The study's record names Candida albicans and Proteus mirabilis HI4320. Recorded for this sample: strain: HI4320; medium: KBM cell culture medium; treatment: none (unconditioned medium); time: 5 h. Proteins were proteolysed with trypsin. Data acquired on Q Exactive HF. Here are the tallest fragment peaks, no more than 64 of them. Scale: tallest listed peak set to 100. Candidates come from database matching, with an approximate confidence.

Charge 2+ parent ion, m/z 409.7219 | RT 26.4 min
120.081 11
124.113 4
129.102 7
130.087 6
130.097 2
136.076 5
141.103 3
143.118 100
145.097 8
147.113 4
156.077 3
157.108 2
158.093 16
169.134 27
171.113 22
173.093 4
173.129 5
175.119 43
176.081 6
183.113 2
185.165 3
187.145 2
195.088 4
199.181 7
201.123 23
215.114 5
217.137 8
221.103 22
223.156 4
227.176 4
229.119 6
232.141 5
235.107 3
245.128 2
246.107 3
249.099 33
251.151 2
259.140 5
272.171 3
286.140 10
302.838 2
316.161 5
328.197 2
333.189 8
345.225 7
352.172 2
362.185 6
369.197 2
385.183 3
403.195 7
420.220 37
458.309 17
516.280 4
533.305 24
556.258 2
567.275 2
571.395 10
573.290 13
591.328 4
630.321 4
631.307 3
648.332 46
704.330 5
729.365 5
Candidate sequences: {"GIDISGTR": 0.98}
Monoisotopic mass: 817.4294 Da | Matched intensity: 57% | Protein: Lipoprotein (nlpD, B4F222)
Ion assignments:
120.081 11 none
124.113 4 none
129.102 7 none
130.087 6 none
130.097 2 none
136.076 5 none
141.103 3 none
143.118 100 a2
145.097 8 none
147.113 4 none
156.077 3 none
157.108 2 y1-H2O
158.093 16 y1-NH3
169.134 27 none
171.113 22 b2
173.093 4 none
173.129 5 internal-IS-CO
175.119 43 y1
176.081 6 none
183.113 2 internal-IS-H2O
185.165 3 none
187.145 2 none
195.088 4 none
199.181 7 none
201.123 23 internal-IS
215.114 5 none
217.137 8 none
221.103 22 none
223.156 4 none
227.176 4 none
229.119 6 internal-ID
232.141 5 none
235.107 3 none
245.128 2 none
246.107 3 internal-SGT
249.099 33 none
251.151 2 none
259.140 5 y2-NH3
272.171 3 none
286.140 10 b3
302.838 2 none
316.161 5 y3-NH3
328.197 2 none
333.189 8 y3
345.225 7 none
352.172 2 none
362.185 6 none
369.197 2 none
385.183 3 none
403.195 7 y4-NH3
420.220 37 y4
458.309 17 none
516.280 4 y5-NH3
533.305 24 y5
556.258 2 none
567.275 2 none
571.395 10 none
573.290 13 none
591.328 4 none
630.321 4 y6-H2O
631.307 3 y6-NH3
648.332 46 y6
704.330 5 none
729.365 5 none